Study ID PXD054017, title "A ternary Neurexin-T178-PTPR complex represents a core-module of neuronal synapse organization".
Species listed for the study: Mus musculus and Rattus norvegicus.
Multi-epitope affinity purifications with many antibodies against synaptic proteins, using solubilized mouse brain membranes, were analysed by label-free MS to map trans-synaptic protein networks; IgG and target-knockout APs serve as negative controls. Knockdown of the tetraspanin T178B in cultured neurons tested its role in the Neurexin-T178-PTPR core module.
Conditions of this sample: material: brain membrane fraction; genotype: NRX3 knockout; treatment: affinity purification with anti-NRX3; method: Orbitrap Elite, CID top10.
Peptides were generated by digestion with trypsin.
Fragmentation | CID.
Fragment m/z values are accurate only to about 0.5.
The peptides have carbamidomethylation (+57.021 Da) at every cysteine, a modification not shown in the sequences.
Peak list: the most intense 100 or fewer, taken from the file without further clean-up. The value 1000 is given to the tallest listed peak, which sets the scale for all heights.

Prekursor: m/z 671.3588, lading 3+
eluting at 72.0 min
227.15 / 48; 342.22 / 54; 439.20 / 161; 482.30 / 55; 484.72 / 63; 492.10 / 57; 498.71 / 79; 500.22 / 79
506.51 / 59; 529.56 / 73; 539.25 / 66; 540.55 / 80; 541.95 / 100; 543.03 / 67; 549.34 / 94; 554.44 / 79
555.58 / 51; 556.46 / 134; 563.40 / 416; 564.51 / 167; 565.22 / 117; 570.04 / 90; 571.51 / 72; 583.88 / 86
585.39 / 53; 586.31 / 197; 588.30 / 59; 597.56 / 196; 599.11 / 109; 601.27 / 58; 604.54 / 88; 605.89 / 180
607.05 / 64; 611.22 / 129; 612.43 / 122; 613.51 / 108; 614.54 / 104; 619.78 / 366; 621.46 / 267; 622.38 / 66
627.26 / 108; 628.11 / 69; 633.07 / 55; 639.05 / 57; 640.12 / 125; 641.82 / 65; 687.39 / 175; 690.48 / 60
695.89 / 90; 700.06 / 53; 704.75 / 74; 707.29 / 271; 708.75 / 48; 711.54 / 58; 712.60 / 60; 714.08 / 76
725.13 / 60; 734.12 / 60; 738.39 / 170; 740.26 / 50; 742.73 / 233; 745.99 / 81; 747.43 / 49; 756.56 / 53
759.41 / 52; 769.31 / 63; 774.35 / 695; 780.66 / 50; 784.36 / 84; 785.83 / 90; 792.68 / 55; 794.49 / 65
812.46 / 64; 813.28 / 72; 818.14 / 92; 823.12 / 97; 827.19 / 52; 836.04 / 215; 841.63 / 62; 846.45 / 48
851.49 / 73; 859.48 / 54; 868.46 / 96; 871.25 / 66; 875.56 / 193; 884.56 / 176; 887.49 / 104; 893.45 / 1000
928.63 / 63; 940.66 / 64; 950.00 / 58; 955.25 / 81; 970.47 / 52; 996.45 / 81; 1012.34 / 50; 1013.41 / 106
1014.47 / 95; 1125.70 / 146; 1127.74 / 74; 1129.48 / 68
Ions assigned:
439.20  y_3 +YTR
586.31  y_4 +F
687.39  y_5 +T
774.35  y_6 +S
887.49  y_7 +I
707.29  y_11(2+)
836.04  y_13(2+) +WA
893.45  y_14(2+) +D
950.00  y_15(2+) +L
227.15  b_2 +LL
342.22  b_3 +D
868.46  b_7
996.45  b_8 +Q
1125.70  b_9 +E
563.40  b_9(2+)
619.78  b_10(2+) +I
714.08  b_12(2+) +ST
884.56  y_14-H2O(2+)
851.49  b_7-NH3
Best candidate: LLDWALRQEISTFYTR - 99%
PTMs: none
Matched intensity: 39%
Cleavages seen: 11 of 15
Residues whose order the peaks leave open: W4-A5, L6-R7, Y14-R16